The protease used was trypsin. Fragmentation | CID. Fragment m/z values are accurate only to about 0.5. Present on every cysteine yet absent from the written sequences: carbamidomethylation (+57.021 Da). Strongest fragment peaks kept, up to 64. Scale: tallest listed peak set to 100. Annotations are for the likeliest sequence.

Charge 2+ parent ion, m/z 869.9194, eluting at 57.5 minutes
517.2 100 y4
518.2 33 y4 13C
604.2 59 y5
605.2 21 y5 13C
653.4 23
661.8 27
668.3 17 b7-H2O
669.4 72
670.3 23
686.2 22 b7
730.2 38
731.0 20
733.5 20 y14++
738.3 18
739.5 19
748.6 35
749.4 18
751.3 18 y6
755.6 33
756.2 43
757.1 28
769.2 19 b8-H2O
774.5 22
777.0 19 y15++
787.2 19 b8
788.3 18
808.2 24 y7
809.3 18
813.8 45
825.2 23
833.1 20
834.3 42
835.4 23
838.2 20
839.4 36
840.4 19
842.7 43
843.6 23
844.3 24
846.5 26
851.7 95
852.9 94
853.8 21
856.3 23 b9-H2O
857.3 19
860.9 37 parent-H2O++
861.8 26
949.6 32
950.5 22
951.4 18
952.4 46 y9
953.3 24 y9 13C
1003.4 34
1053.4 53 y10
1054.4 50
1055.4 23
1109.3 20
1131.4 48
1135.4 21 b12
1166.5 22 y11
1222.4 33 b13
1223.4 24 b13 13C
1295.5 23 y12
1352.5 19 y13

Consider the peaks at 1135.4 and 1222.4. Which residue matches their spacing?
The spacing of 87.0 matches serine (S), whose residue mass is 87.0.

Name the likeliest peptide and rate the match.
GESIGEITSGGFSPCLK
Reliability: 0.99
Alternatives: nothing close

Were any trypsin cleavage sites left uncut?
Zero.